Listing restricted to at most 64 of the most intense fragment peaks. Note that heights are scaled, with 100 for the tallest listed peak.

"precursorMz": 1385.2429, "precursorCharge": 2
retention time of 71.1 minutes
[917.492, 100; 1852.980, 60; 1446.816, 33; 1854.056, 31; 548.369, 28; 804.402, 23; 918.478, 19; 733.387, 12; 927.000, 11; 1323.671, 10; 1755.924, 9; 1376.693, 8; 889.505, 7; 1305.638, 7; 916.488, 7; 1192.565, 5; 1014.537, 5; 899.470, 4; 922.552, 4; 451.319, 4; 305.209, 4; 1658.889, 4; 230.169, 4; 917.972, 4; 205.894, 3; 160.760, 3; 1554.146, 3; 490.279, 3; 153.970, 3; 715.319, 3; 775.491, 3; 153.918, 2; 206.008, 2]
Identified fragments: 305.209 cleaved tag | 451.319 y1 | 548.369 y2 | 733.387 b4 | 775.491 y4 | 804.402 b5 | 899.470 b6-H2O | 917.492 b6 | 918.478 y14-NH3^2 | 922.552 y5 | 927.000 y14^2 | 1014.537 b7 | 1305.638 b10-H2O | 1323.671 b10 | 1446.816 y10 | 1658.889 y12 | 1755.924 y13 | 1852.980 y14
Call: [TMTpro]-QGQDAIPPPDPGEQIFNLPK[TMTpro], probability 0.99
Chemical formula: C113[13C]14H199N27[15N]4O37
Error: -10.2 ppm
Share of listed intensity explained: 80%
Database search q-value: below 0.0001
Observed mass: 2768.471 Da
Residues whose order the peaks leave open: Q1-D4, P9-D10, P11-I15, N17-L18

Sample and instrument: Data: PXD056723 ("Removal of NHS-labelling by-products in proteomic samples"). Organisms in this study: Homo sapiens and Bos taurus. Experimental condition: strain: Expi293; material: cell line tryptic peptides; treatment: Tris quench. Digestion: trypsin. Run on Orbitrap Ascend, fragmented with HCD.